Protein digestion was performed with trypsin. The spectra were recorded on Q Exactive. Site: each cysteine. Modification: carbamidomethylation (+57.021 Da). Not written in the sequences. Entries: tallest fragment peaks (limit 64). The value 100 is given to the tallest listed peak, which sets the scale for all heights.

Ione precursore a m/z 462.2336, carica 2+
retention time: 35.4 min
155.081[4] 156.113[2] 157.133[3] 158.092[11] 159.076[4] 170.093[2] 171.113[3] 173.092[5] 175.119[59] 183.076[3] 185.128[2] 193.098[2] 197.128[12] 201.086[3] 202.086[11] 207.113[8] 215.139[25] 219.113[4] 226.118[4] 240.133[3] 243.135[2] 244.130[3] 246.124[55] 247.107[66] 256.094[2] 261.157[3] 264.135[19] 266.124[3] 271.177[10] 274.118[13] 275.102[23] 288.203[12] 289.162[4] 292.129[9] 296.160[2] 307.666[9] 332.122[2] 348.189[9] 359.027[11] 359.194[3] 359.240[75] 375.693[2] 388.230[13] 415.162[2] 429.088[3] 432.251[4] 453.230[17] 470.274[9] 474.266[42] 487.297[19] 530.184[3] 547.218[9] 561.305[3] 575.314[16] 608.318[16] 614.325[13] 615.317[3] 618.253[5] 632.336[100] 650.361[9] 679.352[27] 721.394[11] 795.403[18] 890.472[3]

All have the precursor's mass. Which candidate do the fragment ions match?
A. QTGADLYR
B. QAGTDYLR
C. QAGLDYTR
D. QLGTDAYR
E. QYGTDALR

Option E. b and y ions matched: 2 for A, 3 for B, 2 for C, 2 for D and 8 for E.

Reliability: secure, 99%
Explained peaks:
  632.34 y6
  359.24 y3
  175.12 y1
  474.27 y4
  275.10 b2-NH3
  264.14 a2
  795.40 y7
  453.23 precursor-H2O^2+
  575.31 y5
  614.33 y6-H2O
  274.12 b2-H2O
  288.20 y2
  158.09 y1-NH3
  271.18 y2-NH3
  292.13 b2
  307.67 y6-H2O^2+
  547.22 b5-H2O
  618.25 b6-H2O
  159.08 int(GT)
  157.13 int(AL-CO)
  332.12 b3-NH3
  185.13 int(AL)